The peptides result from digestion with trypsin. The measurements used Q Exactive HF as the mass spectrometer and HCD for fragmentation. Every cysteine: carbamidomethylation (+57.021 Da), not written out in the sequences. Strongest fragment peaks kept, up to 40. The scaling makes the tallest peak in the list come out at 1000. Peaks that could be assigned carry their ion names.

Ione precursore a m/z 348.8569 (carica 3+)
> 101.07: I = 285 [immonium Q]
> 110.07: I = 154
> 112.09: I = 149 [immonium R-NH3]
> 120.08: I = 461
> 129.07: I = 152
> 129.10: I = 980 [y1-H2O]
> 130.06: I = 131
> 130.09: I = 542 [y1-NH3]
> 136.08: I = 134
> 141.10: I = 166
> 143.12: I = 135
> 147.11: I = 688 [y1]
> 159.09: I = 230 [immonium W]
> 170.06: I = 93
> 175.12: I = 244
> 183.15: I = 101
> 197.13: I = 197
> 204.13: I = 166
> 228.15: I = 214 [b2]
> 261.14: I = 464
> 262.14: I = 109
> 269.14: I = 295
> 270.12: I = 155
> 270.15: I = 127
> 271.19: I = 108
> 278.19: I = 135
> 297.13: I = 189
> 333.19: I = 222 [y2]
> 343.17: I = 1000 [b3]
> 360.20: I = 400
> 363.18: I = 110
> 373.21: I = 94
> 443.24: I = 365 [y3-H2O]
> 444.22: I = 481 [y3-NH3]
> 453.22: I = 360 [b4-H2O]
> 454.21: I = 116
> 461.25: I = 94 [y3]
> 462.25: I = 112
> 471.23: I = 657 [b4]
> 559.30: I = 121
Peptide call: RADQIQWK (99%)
Modifications: none | Elemental formula: C46H73N15O13 | Monoisotopic mass: 1043.5512 Da | Precursor neutral mass: 1043.549 Da | Residues whose order the peaks leave open: R1-A2